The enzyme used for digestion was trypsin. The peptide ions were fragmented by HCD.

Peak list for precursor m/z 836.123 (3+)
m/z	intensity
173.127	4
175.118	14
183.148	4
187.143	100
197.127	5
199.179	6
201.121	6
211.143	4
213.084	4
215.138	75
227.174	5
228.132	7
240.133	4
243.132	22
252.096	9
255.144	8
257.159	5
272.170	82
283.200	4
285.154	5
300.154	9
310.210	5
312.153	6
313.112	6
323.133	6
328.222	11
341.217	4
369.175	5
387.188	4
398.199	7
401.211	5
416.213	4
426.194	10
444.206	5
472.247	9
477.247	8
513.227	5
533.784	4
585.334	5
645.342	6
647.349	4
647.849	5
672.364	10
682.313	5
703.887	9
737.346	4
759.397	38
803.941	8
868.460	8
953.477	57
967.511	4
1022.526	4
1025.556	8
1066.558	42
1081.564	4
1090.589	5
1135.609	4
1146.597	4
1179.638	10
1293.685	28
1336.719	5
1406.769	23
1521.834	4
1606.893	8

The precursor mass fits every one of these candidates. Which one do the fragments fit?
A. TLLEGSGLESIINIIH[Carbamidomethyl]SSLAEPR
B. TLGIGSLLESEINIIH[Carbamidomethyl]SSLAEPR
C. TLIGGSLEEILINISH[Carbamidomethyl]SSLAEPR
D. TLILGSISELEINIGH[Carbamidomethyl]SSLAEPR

It's A: TLLEGSGLESIINIIH[Carbamidomethyl]SSLAEPR. Count the b and y ions that match: 23 for A, 18 for B, 15 for C and 12 for D.

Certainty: 90%
Ions assigned: 173.13 (int SI-CO); 175.12 (y1); 187.14 (a2); 197.13 (b2-H2O); 199.18 (int LL-CO); 201.12 (int SI); 215.14 (b2); 227.17 (int LL); 228.13 (int IN); 243.13 (int LE); 255.14 (y2-NH3); 272.17 (y2); 300.15 (int LEG); 310.21 (b3-H2O); 328.22 (b3); 341.22 (int IIN); 387.19 (int LEGS); 401.21 (y3); 472.25 (y4); 477.25 (y8 2+); 533.78 (y9 2+); 585.33 (y5); 647.35 (y11 2+); 647.85 (y11 2+ 13C); 672.36 (y6); 703.89 (y12 2+); 759.40 (y7); 803.94 (y14 2+); 868.46 (y15 2+); 953.48 (y8); 1025.56 (y19 2+); 1066.56 (y9); 1081.56 (y20-NH3 2+); 1146.60 (y21 2+); 1179.64 (y10); 1293.69 (y11); 1406.77 (y12); 1606.89 (y14)